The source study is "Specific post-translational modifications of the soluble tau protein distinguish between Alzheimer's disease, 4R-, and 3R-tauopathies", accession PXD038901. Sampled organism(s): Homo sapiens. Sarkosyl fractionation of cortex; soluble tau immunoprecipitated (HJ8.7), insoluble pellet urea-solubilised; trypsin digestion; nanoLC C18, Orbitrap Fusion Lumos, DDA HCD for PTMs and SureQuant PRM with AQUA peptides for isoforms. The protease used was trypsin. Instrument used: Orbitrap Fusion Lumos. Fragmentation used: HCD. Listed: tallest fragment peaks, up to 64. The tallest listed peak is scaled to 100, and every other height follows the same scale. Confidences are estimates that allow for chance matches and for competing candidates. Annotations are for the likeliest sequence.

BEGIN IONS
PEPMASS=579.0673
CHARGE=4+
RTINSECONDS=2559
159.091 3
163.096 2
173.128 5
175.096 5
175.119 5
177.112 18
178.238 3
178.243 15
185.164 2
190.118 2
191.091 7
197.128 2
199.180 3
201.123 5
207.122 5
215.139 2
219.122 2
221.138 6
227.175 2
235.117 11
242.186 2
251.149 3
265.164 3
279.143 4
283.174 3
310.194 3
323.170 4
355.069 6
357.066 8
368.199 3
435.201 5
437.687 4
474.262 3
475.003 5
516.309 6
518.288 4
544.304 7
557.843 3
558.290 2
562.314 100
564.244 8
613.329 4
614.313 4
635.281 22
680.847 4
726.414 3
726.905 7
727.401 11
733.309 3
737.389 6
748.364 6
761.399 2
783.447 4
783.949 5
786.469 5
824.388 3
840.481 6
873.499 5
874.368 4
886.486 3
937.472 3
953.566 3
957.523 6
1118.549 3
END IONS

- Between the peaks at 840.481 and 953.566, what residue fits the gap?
  The gap is 113.085, which matches leucine or isoleucine (L/I), residue mass 113.084.

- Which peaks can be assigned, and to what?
  y1 = 175.12, b3-NH3²⁺ = 177.11, b2 = 242.19, y3 = 435.20, y4 = 564.24, b5 = 614.31, y5 = 635.28, y11²⁺ = 680.85, b12²⁺ = 726.91, b6 = 727.40, y12²⁺ = 737.39, y6 = 748.36, b13²⁺ = 783.45, b13²⁺ iso1 = 783.95, b7 = 840.48, b8 = 953.57, y9 = 1118.55

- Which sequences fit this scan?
  KLQDELLLNKEQLLAEMER, confident, 99%

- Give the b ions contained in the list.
  b2, b5, b6, b7, b8, b12 and b13.

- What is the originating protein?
  Liprin-alpha-3 (PPFIA3, O75145), residues 471 to 489.

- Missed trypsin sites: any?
  Cleavage was missed after K1 and K10, for a total of 2.